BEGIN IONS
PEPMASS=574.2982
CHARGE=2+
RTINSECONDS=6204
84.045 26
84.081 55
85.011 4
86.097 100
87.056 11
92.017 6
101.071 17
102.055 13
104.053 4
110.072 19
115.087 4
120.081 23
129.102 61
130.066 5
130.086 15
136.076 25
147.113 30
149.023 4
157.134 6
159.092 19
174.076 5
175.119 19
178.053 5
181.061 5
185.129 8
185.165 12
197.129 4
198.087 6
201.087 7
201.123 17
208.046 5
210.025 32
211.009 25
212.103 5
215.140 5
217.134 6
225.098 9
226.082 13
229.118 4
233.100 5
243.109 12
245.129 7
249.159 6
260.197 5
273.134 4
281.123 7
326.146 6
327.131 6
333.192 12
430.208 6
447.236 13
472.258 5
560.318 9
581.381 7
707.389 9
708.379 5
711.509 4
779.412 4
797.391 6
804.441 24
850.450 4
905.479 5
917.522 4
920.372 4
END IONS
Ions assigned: 147.113 y1, 333.192 y2, 447.236 y3, 560.318 y4, 707.389 y5, 804.441 y6, 243.109 b2, 129.102 y1-H2O, 130.086 y1-NH3, 430.208 y3-NH3, 225.098 b2-H2O, 226.082 b2-NH3, 326.146 b3-H2O, 327.131 b3-NH3, 797.391 b7-H2O, 101.071 a1, 217.134 internal-PF-CO, 245.129 internal-PF, 472.258 internal-PFLN, 84.045 imm(Q-NH3), 84.081 imm(K-NH3), 86.097 imm(L/I), 87.056 imm(N), 120.081 imm(F), 159.092 imm(W)
Matches:
* QNTPFLNWK (very high, 99%)
Calculated monoisotopic mass: 1146.5822 Da
Precursor mass error: -0.3 ppm
Bond coverage: 7 of 8
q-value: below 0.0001
From protein: Dermokine (DMKN, Q6E0U4)
Residues: 401-409

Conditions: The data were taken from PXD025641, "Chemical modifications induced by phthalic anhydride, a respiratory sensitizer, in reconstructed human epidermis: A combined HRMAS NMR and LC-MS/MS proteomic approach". The biological source of the sample is Homo sapiens. Proteins precipitated with ammonium acetate in methanol, reduced with DTT, alkylated with iodoacetamide, trypsin digested; C18 nanoLC (160 min gradient), Orbitrap with HCD fragmentation, data-dependent MS/MS. Conditions of this sample: material: reconstructed human epidermis; treatment: phthalic anhydride (13C). The protease here was trypsin. The measurements were made on Q Exactive HF.